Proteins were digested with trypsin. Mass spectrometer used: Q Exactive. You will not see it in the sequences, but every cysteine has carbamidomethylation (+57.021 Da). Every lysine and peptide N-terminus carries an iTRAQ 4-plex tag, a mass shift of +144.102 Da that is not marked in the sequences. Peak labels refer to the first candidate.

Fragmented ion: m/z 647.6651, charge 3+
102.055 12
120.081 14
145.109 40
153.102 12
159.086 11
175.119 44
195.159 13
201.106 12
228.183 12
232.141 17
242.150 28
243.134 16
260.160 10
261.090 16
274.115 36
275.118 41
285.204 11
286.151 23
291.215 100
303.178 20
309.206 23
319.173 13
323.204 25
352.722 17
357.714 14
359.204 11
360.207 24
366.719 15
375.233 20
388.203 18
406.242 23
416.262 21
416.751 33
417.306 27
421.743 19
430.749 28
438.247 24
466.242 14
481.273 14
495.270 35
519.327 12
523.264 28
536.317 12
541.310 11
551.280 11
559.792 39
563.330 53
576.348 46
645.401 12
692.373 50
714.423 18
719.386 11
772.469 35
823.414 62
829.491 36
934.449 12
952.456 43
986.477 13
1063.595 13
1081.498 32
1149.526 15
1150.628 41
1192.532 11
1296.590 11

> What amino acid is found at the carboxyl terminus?
R = arginine.

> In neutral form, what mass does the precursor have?
The neutral mass is 1939.973 Da, from (m/z − 1.00728) × 3.

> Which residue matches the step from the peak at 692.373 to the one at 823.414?
Gap 131.041: methionine (M), residue mass 131.040.

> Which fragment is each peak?
| m/z | ion |
|---|---|
| 175.119 | y1 +R |
| 303.178 | y2 +Q |
| 416.262 | y3 +I |
| 563.330 | y4 +F |
| 692.373 | y5 +E |
| 823.414 | y6 +M |
| 952.456 | y7 +E |
| 1081.498 | y8 +E |
| 1296.590 | y10 +SQ |
| 417.306 | b1 +K |
| 645.401 | b3 +PM |
| 323.204 | b3^2 |
| 366.719 | b4^2 +S |
| 430.749 | b5^2 +Q |
| 495.270 | b6^2 +E |
| 559.792 | b7^2 +E |
| 286.151 | y2-17 |
| 934.449 | y7-18 |
| 1192.532 | y9-17 |
| 714.423 | b4-18 |
| 357.714 | b4-18^2 |
| 421.743 | b5-18^2 |
| 551.280 | b7-17^2 |
| 242.150 | internal IQ |
| 261.090 | internal EM |
| 102.055 | immonium E |
| 120.081 | immonium F |
| 145.109 | intact tag |

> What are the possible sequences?
* KPMSQEEMEFIQR, very strong

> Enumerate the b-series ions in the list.
b1, b3, b4, b5, b6 and b7.

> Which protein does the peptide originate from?
Alpha-ketoglutarate dehydrogenase component 4 (Kgd4, Q9CQX8), residues 86 to 98; it is shared, with other genes numbering 1.